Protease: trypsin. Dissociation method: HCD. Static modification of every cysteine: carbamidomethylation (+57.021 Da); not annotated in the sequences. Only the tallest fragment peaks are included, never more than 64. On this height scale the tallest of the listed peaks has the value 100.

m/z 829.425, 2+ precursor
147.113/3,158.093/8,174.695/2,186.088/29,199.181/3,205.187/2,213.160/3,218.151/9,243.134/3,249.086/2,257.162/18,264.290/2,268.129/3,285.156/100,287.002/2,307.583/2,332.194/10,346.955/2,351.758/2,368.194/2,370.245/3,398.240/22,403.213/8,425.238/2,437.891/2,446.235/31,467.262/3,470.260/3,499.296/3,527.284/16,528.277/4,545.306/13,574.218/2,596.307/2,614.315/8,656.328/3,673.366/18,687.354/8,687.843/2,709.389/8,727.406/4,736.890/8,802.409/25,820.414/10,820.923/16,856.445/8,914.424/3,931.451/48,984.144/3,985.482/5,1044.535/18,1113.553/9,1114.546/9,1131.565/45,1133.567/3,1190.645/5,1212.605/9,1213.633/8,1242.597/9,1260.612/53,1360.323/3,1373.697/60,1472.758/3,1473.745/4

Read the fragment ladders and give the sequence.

The precursor appears at m/z 829.425 with charge 2+; its neutral mass is 1656.835 Da.

y ladder (C-terminus first), start = water + proton (19.018):
y1 147.113: +128.095 = K
y2 218.151: +71.038 = A
y3 332.194: +114.043 = N
y4 446.235: +114.041 = N
y5 545.306: +99.071 = V
y6 673.366: +128.060 = Q
y7 802.409: +129.043 = E
y8 931.451: +129.042 = a mass that would fit E
y9 1044.535: +113.084 = L/I
y10 1131.565: +87.030 = S
y11 1260.612: +129.047 = E
y12 1373.697: +113.085 = L/I
y13 1472.758: +99.061 = V
What is left from the last y ion to MH+: 185.08 = perhaps A + N, or G + Q (order unknown)

The b series goes from the N-terminus, and its starting value is a proton (1.007):
b2 186.088: +185.081 = perhaps A + N, or G + Q (order unknown)
b3 285.156: +99.068 = V
b4 398.240: +113.084 = L/I
b5 527.284: +129.044 = E
b6 614.315: +87.031 = S
b7 727.406: +113.091 = L/I
b8 856.445: +129.039 = a mass that would fit E
b9 985.482: +129.037 = E
b10 1113.553: +128.071 = Q
b11 1212.605: +99.052 = V

Partial sequence: [185.081 Da]VLESL[129.039 Da]EQVNNAK. Any L could be I.

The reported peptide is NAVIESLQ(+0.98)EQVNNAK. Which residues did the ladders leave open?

NA weighs 185.080, for the gap of 185.081.
Q(+0.98) weighs 129.043, for the gap of 129.039.
Peptide mass: 1656.832 Da (calculated).

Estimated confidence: 99%
Peak identities: b3 at 285.16, y12 at 1373.70, y11 at 1260.61, y8 at 931.45, y10 at 1131.57, y4 at 446.24, b2 at 186.09, y7 at 802.41, b4 at 398.24, a3 at 257.16, y9 at 1044.54, y6 at 673.37, b5 at 527.28, parent-H2O(2+) iso1 at 820.92, y5 at 545.31, parent-H2O(2+) at 820.41, y3 at 332.19, y2 at 218.15, y10-NH3 at 1114.55, b11 at 1212.61, y11-H2O at 1242.60, b10 at 1113.55, y13(2+) at 736.89, b8 at 856.45, y12(2+) at 687.35, b6 at 614.32, a2 at 158.09, b7-H2O at 709.39, b9 at 985.48, y5-NH3 at 528.28, b7 at 727.41, y8-NH3 at 914.42, y13 at 1472.76, a4 at 370.25, int. VI at 213.16, int. IE at 243.13, y1 at 147.11, b3-NH3 at 268.13, b6-H2O at 596.31